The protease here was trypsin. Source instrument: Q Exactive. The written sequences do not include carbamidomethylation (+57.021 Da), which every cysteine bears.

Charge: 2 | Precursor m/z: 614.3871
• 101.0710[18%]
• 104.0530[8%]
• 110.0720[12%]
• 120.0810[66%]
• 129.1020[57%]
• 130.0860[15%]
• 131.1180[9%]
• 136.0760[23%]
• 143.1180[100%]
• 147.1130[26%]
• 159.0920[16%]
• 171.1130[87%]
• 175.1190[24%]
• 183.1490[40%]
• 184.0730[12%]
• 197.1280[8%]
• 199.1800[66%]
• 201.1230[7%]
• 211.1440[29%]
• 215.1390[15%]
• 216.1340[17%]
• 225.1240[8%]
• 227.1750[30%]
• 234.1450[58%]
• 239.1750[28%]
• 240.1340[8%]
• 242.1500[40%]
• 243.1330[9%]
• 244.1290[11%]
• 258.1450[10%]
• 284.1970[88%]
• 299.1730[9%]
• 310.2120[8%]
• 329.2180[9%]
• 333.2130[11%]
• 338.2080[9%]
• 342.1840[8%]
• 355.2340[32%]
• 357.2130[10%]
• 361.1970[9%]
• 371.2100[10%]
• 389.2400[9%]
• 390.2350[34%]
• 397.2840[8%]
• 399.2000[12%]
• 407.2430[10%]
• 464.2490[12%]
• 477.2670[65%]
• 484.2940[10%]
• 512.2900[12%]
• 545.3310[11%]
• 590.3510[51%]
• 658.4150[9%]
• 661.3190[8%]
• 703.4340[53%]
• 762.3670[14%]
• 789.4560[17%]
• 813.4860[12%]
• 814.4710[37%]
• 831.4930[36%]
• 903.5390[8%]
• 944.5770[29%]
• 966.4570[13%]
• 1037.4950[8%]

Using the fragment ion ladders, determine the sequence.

Precursor m/z 614.3871, charge 2+, neutral mass 1226.760 Da.

y ions read from the C-terminal end; the starting point is water plus a proton (19.018):
y1 147.1130: +128.0952 = K
y2 234.1450: +87.0320 = S
y3 333.2130: +99.0680 = V
y4 390.2350: +57.0220 = G
y5 477.2670: +87.0320 = S
y6 590.3510: +113.0840 = L/I
y7 703.4340: +113.0830 = L/I
y8 831.4930: +128.0590 = Q
y9 944.5770: +113.0840 = L/I
From the final y ion to the whole peptide (MH+): 283.19 = a stretch that the mass alone does not identify

From a start of one proton (1.007), the b ions read from the N-terminal end:
b2 171.1130: +170.1057 = perhaps A + V, or G + L/I (order unknown)
b3 284.1970: +113.0840 = L/I
b4 397.2840: +113.0870 = L/I

Reading, N- to C-terminus: {170.1057}LLQLLSGVSK (unresolved stretches are given as masses). Leu and Ile weigh the same, so both are written L.

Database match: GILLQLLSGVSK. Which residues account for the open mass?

The gap of 170.1057 is GI, calculated 170.106.
Whole peptide: calculated 1226.760 Da, measured 1226.760.

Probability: 0.99
Peak assignments:
143.12 → a2
284.20 → b3
171.11 → b2
199.18 → int(IL-CO)
477.27 → y5
234.15 → y2
129.10 → y1-H2O
703.43 → y7
590.35 → y6
242.15 → int(LQ)
814.47 → y8-NH3
831.49 → y8
390.24 → y4
355.23 → int(LLQ)
227.18 → int(IL)
944.58 → y9
147.11 → y1
101.07 → Q immonium
216.13 → y2-H2O
130.09 → y1-NH3
813.49 → y8-H2O
244.13 → int(SGV)
333.21 → y3
258.15 → int(LSG)
407.24 → y8-H2O^2
357.21 → int(LSGV)
240.13 → int(LSG-H2O)
397.28 → b4
201.12 → int(LS)